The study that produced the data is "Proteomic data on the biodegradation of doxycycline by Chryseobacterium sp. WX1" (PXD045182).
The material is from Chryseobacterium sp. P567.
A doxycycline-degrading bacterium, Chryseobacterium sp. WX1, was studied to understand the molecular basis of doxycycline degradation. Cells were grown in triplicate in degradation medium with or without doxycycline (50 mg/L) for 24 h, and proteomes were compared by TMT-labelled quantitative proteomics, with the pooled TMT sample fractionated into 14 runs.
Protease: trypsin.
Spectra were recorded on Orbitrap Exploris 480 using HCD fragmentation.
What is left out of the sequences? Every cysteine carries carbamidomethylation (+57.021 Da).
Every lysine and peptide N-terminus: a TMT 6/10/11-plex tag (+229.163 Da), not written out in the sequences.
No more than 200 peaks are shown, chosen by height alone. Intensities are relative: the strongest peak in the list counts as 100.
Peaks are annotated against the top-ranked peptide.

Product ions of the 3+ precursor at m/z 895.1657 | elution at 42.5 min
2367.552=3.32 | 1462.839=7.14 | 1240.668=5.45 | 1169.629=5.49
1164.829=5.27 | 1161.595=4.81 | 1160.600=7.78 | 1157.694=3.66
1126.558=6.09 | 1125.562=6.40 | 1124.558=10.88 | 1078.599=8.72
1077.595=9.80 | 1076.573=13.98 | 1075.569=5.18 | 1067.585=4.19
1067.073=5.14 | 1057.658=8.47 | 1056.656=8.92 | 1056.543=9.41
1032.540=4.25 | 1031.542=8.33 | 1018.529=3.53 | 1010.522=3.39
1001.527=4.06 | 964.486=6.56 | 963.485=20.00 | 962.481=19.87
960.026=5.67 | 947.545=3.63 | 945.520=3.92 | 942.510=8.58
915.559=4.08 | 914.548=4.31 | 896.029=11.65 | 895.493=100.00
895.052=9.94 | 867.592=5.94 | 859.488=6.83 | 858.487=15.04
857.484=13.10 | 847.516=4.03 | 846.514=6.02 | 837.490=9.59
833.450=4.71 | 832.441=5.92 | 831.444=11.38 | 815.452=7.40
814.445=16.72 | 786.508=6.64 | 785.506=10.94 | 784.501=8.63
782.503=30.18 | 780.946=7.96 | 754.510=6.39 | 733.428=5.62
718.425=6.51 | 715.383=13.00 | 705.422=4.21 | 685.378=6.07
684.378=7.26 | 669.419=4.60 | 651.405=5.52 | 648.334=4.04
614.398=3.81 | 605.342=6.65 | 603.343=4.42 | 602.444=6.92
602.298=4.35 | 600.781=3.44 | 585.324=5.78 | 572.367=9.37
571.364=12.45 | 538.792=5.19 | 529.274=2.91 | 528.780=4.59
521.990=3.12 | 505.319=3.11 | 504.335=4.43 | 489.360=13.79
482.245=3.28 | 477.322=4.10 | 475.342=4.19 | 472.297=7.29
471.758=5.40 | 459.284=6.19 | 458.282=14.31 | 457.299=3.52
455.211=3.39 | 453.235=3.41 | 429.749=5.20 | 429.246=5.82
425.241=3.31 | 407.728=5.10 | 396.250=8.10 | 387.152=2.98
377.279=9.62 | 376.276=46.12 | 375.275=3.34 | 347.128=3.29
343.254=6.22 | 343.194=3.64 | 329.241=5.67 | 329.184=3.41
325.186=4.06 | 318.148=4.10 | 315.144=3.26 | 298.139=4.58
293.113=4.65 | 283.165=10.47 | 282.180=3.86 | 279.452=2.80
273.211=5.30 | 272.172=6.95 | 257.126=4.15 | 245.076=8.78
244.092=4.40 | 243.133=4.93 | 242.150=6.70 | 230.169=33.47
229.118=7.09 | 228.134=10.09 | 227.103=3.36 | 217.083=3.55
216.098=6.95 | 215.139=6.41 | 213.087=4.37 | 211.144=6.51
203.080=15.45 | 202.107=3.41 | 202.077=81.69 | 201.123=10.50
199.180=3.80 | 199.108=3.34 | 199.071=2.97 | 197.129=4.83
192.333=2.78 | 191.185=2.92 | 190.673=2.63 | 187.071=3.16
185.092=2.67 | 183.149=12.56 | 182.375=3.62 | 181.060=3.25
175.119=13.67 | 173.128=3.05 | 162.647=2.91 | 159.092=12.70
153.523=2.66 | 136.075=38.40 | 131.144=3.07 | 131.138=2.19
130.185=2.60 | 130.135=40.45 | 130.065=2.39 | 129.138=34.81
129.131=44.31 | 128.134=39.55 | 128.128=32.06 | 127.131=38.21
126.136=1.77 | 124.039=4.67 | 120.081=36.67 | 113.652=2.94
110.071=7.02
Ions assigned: y1 at 376.276, y2 at 489.360, y3 at 602.444, y5 at 846.514, y7 at 1056.656, y8 at 1157.694, b3 at 602.298, b4 at 715.383, b5 at 814.445, b6 at 942.510, b7 at 1056.543, b8 at 1169.629, whole tag at 230.169, tag reporter at 126.136, tag reporter at 127.131, tag reporter at 128.128, tag reporter at 128.134, tag reporter at 129.131, tag reporter at 129.138, tag reporter at 130.135, tag reporter at 131.138, tag reporter at 131.144, y1 M+1 at 377.279, b5 M+1 at 815.452, y5 M+1 at 847.516, y7 M+1 at 1057.658
Best match: EENIVQNIIDETPIEDIIK, 50% / EENIVQNIIDETPLEDIIK, 50%